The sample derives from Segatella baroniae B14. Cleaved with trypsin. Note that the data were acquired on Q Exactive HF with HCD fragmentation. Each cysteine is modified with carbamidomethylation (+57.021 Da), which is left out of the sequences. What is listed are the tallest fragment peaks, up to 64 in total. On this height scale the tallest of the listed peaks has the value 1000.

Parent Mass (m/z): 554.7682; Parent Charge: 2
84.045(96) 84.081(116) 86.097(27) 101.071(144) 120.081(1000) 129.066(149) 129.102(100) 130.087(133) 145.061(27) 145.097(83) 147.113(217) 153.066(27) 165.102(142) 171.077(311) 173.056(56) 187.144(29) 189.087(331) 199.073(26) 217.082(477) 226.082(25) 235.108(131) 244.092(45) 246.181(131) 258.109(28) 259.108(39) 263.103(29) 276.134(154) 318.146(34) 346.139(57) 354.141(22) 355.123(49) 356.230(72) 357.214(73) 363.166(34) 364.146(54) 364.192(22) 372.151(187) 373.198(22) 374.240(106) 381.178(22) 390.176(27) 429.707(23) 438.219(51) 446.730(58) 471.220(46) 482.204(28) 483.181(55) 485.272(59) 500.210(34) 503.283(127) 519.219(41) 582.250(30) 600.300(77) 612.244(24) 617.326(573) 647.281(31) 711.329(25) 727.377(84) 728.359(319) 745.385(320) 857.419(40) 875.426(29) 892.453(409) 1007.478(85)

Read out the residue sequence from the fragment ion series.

The precursor at m/z 554.7682, charge 2+, has a neutral mass of 1107.522 Da.

y-ion ladder, read starting at the C-terminus, from H2O plus a proton (19.018):
y1 147.113: +128.095 = K
y2 246.181: +99.068 = V
y3 374.240: +128.059 = Q
y4 503.283: +129.043 = E
y5 617.326: +114.043 = N
y6 745.385: +128.059 = Q
y7 892.453: +147.068 = F
y8 1007.478: +115.025 = D
The last y ion falls 101.05 short of MH+, which corresponds to T

The peptide matched here is TDFQNEQVK; its mass is calculated as 1107.520 Da.

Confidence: near certain
Fragment matches:
ion	m/z
imm. E-H2O	84.045
imm. K-NH3	84.081
imm. Q	101.071
imm. F	120.081
y1-H2O	129.102
y1-NH3	130.087
y1	147.113
a2	189.087
b2-H2O	199.073
b2	217.082
int NE-H2O	226.082
int DF-CO	235.108
int NE	244.092
y2	246.181
int EQ	258.109
int DF	263.103
int FQ	276.134
b3-H2O	346.139
int QNE-H2O	354.141
y3-H2O	356.230
y3-NH3	357.214
y6-H2O^2	364.192
int QNE	372.151
y6^2	373.198
y3	374.240
int FQN	390.176
y7-NH3^2	438.219
y7^2	446.730
int NEQV	471.220
y4-H2O	485.272
int QNEQ	500.210
y4	503.283
int FQNE	519.219
y5-NH3	600.300
y5	617.326
y6-H2O	727.377
y6-NH3	728.359
y6	745.385
y7-NH3	875.426
y7	892.453
y8	1007.478